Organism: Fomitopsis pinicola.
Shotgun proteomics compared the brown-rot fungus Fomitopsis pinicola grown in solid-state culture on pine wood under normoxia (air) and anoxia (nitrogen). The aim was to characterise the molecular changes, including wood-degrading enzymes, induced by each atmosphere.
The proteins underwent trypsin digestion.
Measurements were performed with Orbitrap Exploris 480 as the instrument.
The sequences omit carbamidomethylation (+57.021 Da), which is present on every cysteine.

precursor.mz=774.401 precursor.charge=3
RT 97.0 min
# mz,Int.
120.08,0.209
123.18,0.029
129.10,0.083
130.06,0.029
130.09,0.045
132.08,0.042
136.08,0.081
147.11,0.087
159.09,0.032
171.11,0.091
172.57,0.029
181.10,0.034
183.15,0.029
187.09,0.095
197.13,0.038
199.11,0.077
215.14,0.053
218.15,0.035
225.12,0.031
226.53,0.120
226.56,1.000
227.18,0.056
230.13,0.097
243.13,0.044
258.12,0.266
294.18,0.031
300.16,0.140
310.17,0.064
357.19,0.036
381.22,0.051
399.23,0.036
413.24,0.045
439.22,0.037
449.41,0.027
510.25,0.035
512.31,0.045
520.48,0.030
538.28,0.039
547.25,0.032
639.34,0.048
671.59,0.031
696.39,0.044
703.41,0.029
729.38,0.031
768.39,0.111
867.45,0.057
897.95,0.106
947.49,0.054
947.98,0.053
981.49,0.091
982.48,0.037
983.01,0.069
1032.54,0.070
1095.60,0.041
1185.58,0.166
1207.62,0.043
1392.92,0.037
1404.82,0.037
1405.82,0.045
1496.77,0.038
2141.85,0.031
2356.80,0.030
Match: AWVAVMELDILRDEGIEYAK
Confidence in the match: 90%
PTMs: none; Chemical formula: C105H165N25O32S; Theoretical neutral mass: 2320.1773 Da; Intensity explained: 25%; Backbone bonds with an ion: 8 of 19; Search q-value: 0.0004; Residues the ladder does not order: A1-W2, M6-I16
Assigned peaks:
m/z 147.11: y1
m/z 218.15: y2
m/z 381.22: y3
m/z 510.25: y4
m/z 897.95: y15^2
m/z 947.49: y16^2
m/z 983.01: y17^2
m/z 1032.54: y18^2
m/z 258.12: b2
m/z 357.19: b3
m/z 129.10: y1-H2O
m/z 130.09: y1-NH3
m/z 230.13: a2
m/z 136.08: imm Y
m/z 159.09: imm W
Probably mixed in: LGEIVTTIPTIGFNVETVEYK [z=3] - b2 171.11, b3 300.16, y2 310.17, b4 413.24, y3 439.22, b5 512.31, y4 538.28, y5 639.34, y7 867.45, y8 981.49, y10 1185.58, y13 1496.77